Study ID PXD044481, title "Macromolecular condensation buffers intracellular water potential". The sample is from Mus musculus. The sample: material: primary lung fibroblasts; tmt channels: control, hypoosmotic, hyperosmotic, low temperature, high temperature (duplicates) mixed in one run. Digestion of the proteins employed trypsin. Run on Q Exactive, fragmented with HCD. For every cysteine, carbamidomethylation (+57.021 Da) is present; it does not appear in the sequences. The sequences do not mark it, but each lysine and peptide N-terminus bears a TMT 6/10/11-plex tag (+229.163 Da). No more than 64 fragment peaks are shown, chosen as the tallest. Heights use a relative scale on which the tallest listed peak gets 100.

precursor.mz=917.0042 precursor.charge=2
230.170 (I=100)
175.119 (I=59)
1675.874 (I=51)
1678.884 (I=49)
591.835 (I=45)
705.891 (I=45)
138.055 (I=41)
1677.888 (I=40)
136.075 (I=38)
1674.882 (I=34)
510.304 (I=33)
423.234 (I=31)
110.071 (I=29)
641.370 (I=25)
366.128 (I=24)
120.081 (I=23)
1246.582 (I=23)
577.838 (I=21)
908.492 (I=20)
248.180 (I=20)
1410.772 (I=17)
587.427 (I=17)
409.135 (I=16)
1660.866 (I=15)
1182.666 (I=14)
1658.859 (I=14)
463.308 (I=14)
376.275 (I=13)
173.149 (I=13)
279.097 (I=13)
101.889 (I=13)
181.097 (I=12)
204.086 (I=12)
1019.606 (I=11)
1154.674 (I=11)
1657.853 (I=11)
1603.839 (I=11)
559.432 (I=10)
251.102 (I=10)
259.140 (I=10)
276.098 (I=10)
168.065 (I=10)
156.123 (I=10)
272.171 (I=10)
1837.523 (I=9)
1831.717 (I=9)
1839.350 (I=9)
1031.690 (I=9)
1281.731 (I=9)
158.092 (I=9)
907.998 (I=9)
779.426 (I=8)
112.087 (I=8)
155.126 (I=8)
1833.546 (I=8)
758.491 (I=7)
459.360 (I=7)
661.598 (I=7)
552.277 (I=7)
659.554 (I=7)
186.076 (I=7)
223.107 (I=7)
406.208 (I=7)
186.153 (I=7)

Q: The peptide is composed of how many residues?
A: Peptide length = 11 residues.

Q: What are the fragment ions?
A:
imm(R-NH3)	112.087
imm(F)	120.081
imm(Y)	136.075
y1-NH3	158.092
y1	175.119
intact tag	230.170
y2-NH3	259.140
y3-NH3	406.208
y3	423.234
b5(2+)	510.304
y4	552.277
a1	559.432
b1	587.427
b6(2+)	591.835
b7(2+)	641.370
b8(2+)	705.891
b3	758.491
b9(2+)	779.426
parent-H2O(2+)	907.998
parent-NH3(2+)	908.492
b5	1019.606
a6	1154.674
b6	1182.666
y10	1246.582
b7	1281.731
b8	1410.772

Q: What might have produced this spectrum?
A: KGNFNYVEFTR - 0.99

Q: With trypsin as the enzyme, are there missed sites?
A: No cut occurred after K1, so the count is 1.

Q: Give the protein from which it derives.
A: Myosin regulatory light polypeptide 9 (Myl9, Q9CQ19), residues 151 to 161.

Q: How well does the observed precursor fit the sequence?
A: A theoretical m/z of 917.0066 puts the error at -2.6 ppm.